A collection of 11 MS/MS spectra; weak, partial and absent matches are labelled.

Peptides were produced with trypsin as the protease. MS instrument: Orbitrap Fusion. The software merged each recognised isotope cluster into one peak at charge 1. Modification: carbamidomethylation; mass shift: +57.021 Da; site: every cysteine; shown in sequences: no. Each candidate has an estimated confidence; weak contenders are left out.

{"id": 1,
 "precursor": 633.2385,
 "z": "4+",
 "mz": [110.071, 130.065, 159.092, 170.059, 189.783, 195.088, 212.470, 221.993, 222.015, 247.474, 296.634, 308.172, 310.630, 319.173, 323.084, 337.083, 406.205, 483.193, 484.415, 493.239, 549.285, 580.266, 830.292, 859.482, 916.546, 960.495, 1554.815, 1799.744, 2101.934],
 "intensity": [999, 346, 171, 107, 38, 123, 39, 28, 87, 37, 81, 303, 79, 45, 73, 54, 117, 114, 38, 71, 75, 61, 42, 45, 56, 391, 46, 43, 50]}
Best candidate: not identified

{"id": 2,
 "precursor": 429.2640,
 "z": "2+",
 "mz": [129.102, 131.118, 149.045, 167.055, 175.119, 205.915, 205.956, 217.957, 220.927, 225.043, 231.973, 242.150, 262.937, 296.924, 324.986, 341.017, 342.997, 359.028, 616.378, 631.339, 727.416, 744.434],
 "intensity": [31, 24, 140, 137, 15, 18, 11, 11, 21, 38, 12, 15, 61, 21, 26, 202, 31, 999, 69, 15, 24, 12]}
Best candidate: LQAEIKR - low, 60%
Marked peaks:
616.378  y(5)
727.416  y(6)-NH3
175.119  y(1)
242.150  b(2)
744.434  y(6)

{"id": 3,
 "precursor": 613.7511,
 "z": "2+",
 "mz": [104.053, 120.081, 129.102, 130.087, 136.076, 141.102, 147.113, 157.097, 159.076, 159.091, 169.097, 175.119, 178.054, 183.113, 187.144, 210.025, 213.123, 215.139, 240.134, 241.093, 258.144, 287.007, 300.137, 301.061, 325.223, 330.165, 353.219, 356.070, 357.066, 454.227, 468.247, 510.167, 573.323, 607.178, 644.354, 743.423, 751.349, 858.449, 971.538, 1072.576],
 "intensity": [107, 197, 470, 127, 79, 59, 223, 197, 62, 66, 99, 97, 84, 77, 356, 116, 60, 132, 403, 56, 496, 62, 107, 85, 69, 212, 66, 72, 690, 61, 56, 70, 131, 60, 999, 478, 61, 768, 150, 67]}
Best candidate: none found

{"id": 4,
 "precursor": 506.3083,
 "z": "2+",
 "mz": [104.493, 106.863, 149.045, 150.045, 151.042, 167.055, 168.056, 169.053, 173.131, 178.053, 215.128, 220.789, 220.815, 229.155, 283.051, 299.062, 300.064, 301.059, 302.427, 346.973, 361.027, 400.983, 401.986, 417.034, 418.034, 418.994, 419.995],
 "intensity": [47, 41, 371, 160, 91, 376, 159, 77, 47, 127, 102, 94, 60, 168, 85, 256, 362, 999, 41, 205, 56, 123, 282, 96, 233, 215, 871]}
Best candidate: TVLEQVLPI - low, 45%
Marked peaks:
229.155  y(2)
173.131  a(2)

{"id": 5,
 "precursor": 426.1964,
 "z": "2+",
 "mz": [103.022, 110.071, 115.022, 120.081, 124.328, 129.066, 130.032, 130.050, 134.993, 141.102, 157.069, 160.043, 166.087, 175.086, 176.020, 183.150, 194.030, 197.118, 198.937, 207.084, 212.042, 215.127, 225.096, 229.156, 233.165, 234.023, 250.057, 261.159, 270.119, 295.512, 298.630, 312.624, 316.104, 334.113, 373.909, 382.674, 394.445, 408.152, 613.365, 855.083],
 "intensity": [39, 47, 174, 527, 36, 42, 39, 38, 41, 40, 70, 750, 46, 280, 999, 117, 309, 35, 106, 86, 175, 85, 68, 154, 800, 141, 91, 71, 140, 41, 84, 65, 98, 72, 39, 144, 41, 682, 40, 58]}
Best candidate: none found

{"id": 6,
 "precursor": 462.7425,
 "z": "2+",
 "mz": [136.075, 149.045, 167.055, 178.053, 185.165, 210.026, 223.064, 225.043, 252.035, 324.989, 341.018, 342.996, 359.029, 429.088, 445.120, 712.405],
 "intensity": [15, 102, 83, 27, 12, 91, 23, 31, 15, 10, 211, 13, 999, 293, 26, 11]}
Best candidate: unassigned

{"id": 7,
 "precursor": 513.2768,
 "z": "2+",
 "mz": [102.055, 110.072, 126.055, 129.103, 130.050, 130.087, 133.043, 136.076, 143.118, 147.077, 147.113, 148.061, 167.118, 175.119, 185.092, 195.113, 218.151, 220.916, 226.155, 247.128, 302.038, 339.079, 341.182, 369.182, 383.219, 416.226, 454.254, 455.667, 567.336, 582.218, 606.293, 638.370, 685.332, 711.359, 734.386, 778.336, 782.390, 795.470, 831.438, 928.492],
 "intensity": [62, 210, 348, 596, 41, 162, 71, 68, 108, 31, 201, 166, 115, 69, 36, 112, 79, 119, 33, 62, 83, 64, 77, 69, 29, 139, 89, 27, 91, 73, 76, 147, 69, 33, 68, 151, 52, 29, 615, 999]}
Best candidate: no confident match

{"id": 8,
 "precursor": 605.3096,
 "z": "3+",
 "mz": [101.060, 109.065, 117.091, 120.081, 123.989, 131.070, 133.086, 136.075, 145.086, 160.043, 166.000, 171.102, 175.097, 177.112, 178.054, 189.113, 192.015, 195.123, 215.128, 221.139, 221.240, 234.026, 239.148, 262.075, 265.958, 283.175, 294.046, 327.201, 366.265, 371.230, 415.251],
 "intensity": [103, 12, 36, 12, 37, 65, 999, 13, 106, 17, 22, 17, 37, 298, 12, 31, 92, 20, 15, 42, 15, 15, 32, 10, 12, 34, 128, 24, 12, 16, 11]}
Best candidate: no peptide assigned

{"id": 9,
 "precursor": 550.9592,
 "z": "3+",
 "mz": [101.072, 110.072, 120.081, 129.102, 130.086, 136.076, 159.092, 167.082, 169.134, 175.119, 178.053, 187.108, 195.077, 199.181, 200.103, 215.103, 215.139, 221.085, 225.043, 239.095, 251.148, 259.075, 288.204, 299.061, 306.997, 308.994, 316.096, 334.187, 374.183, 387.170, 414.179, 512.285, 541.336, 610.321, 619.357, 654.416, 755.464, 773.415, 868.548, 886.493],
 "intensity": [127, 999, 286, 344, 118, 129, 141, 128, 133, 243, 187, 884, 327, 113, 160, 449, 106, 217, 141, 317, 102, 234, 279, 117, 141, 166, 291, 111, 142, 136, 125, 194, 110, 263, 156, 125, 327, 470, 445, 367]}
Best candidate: unknown

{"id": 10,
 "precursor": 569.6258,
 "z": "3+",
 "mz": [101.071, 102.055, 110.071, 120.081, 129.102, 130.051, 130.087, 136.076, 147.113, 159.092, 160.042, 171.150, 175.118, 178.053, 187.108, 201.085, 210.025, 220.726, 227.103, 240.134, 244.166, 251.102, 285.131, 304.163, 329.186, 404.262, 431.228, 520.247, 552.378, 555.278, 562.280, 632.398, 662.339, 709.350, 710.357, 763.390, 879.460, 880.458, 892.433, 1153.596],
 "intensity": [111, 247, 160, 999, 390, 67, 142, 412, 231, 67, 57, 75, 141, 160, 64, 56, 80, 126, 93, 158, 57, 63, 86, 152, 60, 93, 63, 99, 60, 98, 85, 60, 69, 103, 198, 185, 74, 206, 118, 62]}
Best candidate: LPETNLFETEETRK - fairly high, 95%
Marked peaks:
120.081  imm F
129.102  y(1)-H2O
102.055  imm E
147.113  y(1)
763.390  y(6)
130.087  y(1)-NH3
892.433  y(7)
520.247  y(8)^2+
555.278  b(5)
404.262  y(3)
662.339  y(5)

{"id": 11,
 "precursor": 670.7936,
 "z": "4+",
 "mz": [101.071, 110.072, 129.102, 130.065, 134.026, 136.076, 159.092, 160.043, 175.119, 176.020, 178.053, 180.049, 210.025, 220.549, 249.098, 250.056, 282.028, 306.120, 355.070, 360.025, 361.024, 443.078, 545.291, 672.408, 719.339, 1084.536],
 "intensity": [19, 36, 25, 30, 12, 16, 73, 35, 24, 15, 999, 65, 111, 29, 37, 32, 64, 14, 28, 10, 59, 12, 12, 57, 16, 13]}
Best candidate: unknown